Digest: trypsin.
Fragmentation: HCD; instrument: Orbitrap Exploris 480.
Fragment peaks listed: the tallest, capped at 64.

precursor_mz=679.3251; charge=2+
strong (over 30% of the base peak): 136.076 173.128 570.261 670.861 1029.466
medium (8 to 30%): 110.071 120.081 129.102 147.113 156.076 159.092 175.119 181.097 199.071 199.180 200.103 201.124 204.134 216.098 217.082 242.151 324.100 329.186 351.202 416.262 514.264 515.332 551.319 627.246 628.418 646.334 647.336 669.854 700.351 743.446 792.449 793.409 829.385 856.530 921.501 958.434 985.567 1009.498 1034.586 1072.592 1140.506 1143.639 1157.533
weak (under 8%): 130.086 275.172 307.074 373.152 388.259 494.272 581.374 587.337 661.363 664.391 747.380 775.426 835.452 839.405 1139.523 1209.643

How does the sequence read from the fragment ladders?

Precursor m/z 679.3251, charge 2+, neutral mass 1356.636 Da.

y ladder from the C-terminus, baseline water + proton = 19.018:
y1 147.113: +128.095 = K
y2 204.134: +57.021 = G
y3 351.202: +147.068 = F
y4 514.264: +163.062 = Y
y5 700.351: +186.087 = W
y6 829.385: +129.034 = E
y7 958.434: +129.049 = E
y8 1029.466: +71.032 = A
y9 1157.533: +128.067 = Q
End of the y ladder to MH+: 200.11 = a gap that could be L/I + S, or T + V

The b ladder begins at 1.007 (a proton) and is read from the N-terminus:
b2 201.124: +200.117 = a gap that could be L/I + S, or T + V
b3 329.186: +128.062 = Q

Sequence with mass gaps: [gap 200.117]QAEEWYFGK.

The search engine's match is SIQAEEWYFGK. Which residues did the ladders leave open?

200.117 = SI (calculated 200.116)
The peptide's calculated mass is 1356.635 Da.

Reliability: near certain, 99%
Peaks accounted for: 147.113 is y1 | 204.134 is y2 | 351.202 is y3 | 514.264 is y4 | 700.351 is y5 | 829.385 is y6 | 958.434 is y7 | 1029.466 is y8 | 1157.533 is y9 | 201.124 is b2 | 329.186 is b3 | 129.102 is y1-H2O | 130.086 is y1-NH3 | 1139.523 is y9-H2O | 1140.506 is y9-NH3 | 570.261 is y9-H2O^2 | 173.128 is a2 | 200.103 is int(QA) | 242.151 is int(IQ) | 120.081 is Imm-F | 136.076 is Imm-Y | 159.092 is Imm-W